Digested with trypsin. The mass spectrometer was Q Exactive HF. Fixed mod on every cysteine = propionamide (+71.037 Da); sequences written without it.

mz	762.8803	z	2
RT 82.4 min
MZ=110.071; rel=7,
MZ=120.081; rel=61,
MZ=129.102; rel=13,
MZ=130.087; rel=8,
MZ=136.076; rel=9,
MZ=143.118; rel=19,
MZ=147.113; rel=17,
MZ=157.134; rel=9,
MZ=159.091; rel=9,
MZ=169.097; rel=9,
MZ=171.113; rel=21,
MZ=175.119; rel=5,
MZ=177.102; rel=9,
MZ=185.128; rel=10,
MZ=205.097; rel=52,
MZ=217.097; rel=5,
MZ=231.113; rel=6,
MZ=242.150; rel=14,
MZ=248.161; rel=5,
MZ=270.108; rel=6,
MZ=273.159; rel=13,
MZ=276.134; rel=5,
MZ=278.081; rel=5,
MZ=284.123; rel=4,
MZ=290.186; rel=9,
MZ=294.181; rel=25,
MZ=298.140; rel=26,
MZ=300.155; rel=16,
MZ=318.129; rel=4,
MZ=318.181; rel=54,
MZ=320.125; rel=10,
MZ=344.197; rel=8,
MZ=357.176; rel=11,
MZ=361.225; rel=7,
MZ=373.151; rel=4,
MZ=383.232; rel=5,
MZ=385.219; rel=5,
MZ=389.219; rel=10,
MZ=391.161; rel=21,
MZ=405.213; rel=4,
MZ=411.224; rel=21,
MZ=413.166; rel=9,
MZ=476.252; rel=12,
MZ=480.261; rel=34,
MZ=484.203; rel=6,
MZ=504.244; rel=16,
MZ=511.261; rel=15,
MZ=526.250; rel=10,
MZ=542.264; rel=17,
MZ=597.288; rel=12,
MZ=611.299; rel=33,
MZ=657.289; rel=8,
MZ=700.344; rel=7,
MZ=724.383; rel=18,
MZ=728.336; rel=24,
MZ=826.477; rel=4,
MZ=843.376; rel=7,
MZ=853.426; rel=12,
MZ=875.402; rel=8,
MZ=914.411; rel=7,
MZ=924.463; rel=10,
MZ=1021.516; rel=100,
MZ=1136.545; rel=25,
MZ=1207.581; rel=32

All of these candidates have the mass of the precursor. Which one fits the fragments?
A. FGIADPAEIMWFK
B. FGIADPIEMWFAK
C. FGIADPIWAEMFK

Final answer: A, FGIADPAEIMWFK. Matched b and y fragment ions: 15 for A, 10 for B and 11 for C.

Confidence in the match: confident
Ions assigned: y1 147.113, y2 294.181, y3 480.261, y4 611.299, y5 724.383, y6 853.426, y7 924.463, y8 1021.516, y8(2+) 511.261, y9 1136.545, y10 1207.581, b2 205.097, b3 318.181, b4 389.219, b5 504.244, y1-H2O 129.102, y1-NH3 130.087, a2 177.102, a3 290.186, a4 361.225, a5 476.252, GI-CO internal 143.118, IA-CO internal 157.134, PA internal 169.097, GI internal 171.113, IA internal 185.128, GIA internal 242.150, ADP internal 284.123, PAE internal 298.140, IAD internal 300.155, MW internal 318.129, GIAD internal 357.176, PAEI internal 411.224, DPAE internal 413.166, PAEIM internal 542.264, imm F 120.081, imm W 159.091